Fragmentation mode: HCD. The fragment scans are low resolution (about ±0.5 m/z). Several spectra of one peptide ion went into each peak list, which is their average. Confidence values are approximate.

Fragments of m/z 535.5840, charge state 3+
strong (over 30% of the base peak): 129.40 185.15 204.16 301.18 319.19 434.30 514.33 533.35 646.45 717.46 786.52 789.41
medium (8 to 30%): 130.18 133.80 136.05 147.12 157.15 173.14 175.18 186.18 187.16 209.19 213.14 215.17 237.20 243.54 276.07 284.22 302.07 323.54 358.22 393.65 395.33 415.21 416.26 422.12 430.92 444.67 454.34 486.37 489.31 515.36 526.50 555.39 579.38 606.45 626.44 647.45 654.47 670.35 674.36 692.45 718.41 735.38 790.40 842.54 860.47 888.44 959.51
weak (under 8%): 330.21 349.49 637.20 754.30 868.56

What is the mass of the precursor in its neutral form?
With 1.00728 as the proton mass, (m/z − 1.00728) × 3 = 1603.730 Da.

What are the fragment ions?
147.12: y1 +K
204.16: y2 +G
319.19: y3 +D
434.30: y4 +D
533.35: y5 +V
646.45: y6 +I
717.46: y7 +A
301.18: b2 +YH
358.22: b3 +G
415.21: b4 +G
514.33: b5 +V
674.36: b6 +C[Carbamidomethyl]
789.41: b7 +D
395.33: b7²⁺
888.44: b8 +V
959.51: b9 +A
187.16: y2-NH3
692.45: b13-H2O²⁺
330.21: a3
486.37: a5
647.45: y6 isotope
718.41: y7 isotope
790.40: b7 isotope

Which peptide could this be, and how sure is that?
YHGGVC[Carbamidomethyl]DVAIVDDGK
Match probability: 99%
Other possibilities: n/a